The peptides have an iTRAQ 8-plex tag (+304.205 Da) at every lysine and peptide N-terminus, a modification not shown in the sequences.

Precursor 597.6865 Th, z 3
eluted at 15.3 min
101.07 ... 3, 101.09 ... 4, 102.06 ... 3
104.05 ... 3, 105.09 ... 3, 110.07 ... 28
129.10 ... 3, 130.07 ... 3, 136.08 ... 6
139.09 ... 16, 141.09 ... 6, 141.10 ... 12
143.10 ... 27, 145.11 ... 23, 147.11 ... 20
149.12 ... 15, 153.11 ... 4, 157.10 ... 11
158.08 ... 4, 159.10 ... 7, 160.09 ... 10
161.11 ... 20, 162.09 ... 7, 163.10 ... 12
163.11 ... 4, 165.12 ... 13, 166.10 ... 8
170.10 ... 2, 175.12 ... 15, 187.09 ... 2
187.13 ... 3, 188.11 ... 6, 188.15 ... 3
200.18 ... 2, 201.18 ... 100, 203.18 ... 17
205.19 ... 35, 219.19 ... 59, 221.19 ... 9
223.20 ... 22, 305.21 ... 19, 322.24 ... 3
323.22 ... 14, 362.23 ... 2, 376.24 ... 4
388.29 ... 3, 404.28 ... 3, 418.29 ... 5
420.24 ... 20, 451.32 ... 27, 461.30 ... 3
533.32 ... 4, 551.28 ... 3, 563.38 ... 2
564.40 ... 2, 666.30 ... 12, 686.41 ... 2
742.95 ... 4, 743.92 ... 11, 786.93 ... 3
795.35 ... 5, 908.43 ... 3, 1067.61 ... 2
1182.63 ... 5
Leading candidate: DMDELKK
Certainty: strong
Could also be: none
Mods: only the fixed ones; Formula: C57[13C]21H135N18[15N]3O23S; Calculated mass: 1790.0376 Da; Explained intensity: 14%; Observed mass: 1790.038 Da; Stretches of unproven order: none
Ions assigned: y1 451.32, y4^2 563.38, y6^2 686.41, b1 420.24, b2 551.28, b3 666.30, b4 795.35, b5 908.43, imm(E) 102.06, imm(M) 104.05, cleaved tag 305.21

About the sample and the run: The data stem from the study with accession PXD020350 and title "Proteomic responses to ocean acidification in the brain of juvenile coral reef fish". Source species: Acanthochromis polyacanthus. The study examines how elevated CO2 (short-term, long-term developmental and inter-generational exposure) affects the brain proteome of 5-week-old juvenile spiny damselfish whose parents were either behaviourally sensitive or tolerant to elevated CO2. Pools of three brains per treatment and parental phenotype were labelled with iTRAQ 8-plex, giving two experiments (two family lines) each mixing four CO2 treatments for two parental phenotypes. Sample details: material: whole brain; time: juvenile, 5 weeks old; extract: protein, tryptic peptides, SCX fractionated; mixed channels: control and elevated CO2 (short-term, long-term, inter-generational) for sensitive and tolerant parental phenotypes. The digesting enzyme was trypsin. Note that the instrument was Q Exactive HF.